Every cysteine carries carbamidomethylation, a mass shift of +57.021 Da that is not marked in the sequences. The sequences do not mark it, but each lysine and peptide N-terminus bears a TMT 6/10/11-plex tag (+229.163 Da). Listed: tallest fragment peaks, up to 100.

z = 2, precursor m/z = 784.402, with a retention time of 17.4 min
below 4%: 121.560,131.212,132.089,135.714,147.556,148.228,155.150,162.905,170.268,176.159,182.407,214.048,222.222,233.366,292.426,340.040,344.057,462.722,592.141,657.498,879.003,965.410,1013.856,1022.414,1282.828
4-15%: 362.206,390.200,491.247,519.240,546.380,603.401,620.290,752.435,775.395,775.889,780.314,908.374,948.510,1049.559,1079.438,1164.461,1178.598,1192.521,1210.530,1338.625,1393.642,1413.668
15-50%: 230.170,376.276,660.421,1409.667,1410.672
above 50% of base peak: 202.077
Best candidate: CETCQGGGLK
Probability correct: 0.99
Monoisotopic mass: 1566.7900 Da
Share of listed intensity explained: 41%
Bond coverage: 9 of 9
Observed mass: 1566.789 Da
Identified fragments:
- y1, 376.276
- y3, 546.380
- y4, 603.401
- y5, 660.421
- y7, 948.510
- y8, 1049.559
- y9, 1178.598
- b1, 390.200
- b2, 519.240
- b3, 620.290
- b4, 780.314
- b5, 908.374
- b6, 965.410
- b7, 1022.414
- b8, 1079.438
- b9, 1192.521
- a1, 362.206
- a2, 491.247
- precursor-H2O++, 775.395
- precursor-NH3++, 775.889
- tag ion, 230.170

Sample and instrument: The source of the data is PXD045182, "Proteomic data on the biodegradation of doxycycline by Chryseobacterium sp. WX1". The sample originates from Chryseobacterium sp. P567. Experimental condition: strain: WX1; material: cells; time: 24 h; medium: doxycycline degradation medium. The protease here was trypsin. Spectra were recorded on Orbitrap Exploris 480 using HCD fragmentation.